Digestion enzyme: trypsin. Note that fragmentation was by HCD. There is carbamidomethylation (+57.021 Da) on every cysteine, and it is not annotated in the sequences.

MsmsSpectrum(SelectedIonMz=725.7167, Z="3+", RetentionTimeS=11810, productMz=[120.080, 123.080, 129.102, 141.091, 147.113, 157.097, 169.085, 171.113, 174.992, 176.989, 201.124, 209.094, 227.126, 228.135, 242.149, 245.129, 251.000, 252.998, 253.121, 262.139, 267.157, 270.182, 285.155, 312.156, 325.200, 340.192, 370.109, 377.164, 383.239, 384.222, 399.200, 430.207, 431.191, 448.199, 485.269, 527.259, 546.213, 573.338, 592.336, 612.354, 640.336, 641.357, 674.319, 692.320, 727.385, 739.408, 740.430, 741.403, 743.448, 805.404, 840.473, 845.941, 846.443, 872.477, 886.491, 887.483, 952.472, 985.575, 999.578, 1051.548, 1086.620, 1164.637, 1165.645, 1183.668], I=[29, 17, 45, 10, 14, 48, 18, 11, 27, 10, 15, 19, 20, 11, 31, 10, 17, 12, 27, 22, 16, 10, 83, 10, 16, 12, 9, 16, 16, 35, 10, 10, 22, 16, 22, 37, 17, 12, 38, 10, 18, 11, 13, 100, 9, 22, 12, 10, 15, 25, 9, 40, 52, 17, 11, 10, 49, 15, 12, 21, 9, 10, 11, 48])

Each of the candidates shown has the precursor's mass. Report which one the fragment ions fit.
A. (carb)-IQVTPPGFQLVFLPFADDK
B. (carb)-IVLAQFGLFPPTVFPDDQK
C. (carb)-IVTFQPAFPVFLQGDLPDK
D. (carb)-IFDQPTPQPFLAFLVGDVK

A = (carb)-IQVTPPGFQLVFLPFADDK.

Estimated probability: 99%
Peaks accounted for: {"692.320": "y6", "285.155": "b2", "846.443": "y15^2 isotope", "952.472": "y8", "157.097": "b1", "129.102": "a1", "845.941": "y15^2", "527.259": "internal-PPGFQ", "384.222": "b3", "242.149": "internal-QL", "120.080": "Imm-F", "805.404": "y7", "431.191": "internal-PFAD", "485.269": "b4", "262.139": "y2", "1051.548": "y9", "546.213": "internal-PFADD", "448.199": "y4", "377.164": "y3", "201.124": "internal-VT", "147.113": "y1", "228.135": "internal-QV", "245.129": "internal-PF", "430.207": "internal-PGFQ", "399.200": "internal-PPGF"}